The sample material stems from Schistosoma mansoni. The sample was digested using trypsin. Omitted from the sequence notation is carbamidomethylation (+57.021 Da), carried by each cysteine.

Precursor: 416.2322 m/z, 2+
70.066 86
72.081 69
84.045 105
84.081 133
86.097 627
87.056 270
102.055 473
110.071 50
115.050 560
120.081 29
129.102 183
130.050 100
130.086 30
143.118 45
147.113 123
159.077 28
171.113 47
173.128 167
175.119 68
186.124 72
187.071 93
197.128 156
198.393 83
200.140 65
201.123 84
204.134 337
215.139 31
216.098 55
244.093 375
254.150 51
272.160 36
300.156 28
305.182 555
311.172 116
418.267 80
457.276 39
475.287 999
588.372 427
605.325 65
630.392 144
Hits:
* GGELGLTGK (99%)
Formula: C35H62N10O13
Mass error: +0.1 ppm
Share of listed intensity explained: 85%
Bond coverage: 7 of 8
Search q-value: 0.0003
Species: Schistosoma mansoni
Annotation: imm. E-H2O (84.045), imm. K-NH3 (84.081), imm. L/I (86.097), a2 (87.056), imm. E (102.055), b2 (115.050), y1-H2O (129.102), y1-NH3 (130.086), int LG-CO (143.118), y1 (147.113), int TG (159.077), int LG (171.113), y2-H2O (186.124), int GE (187.071), int LT-H2O (197.128), y4-NH3(2+) (201.123), y2 (204.134), int LT (215.139), a3 (216.098), b3 (244.093), int GLT-H2O (254.150), int GLT (272.160), int GEL (300.156), y3 (305.182), y4 (418.267), y5-H2O (457.276), y5 (475.287), y6 (588.372)